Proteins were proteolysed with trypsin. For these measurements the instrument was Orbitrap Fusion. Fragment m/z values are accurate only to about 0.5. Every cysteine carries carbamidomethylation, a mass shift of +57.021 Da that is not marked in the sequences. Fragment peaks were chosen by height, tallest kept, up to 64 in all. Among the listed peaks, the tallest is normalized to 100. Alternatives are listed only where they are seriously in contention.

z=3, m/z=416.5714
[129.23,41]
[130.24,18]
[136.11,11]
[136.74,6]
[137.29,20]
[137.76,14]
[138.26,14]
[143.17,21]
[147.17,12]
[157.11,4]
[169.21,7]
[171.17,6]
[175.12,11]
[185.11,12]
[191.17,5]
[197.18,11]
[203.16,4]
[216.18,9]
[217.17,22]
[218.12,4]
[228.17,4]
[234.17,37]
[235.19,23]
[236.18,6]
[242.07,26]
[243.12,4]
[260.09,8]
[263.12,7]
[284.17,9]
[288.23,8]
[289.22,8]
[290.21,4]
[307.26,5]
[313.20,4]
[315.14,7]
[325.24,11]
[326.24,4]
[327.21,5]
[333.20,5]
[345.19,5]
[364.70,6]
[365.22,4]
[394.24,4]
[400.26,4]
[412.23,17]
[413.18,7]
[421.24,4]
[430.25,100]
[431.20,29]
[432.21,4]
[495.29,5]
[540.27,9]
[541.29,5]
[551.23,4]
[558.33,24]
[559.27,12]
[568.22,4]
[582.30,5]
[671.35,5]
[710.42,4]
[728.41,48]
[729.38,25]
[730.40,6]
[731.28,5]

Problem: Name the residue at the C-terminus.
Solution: Lysine, symbol K.

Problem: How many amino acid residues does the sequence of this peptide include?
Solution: Peptide length = 12 residues.

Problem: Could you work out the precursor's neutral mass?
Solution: Neutral mass: 1246.692 Da; formula: (m/z − 1.00728) × 3.

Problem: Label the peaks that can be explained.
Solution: 147.17 -> y1 +K, 234.17 -> y2 +S, 333.20 -> y3 +V, 430.25 -> y4 +P, 558.33 -> y5 +K, 671.35 -> y6 +I, 728.41 -> y7 +G, 364.70 -> y7++, 421.24 -> y8++ +I, 263.12 -> b2 +FD, 129.23 -> y1-H2O, 315.14 -> y3-H2O, 412.23 -> y4-H2O or y8-H2O++, 431.20 -> y4 isotope, 729.38 -> y7 isotope

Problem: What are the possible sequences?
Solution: FDSGIGIKPVSK
Certainty: almost certain

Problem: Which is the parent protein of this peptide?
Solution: Isocitrate dehydrogenase [NADP] (Tery_0071, Q11A94), residues 197 to 208.

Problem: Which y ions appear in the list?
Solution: y1, y2, y3, y4, y5, y6, y7 and y8.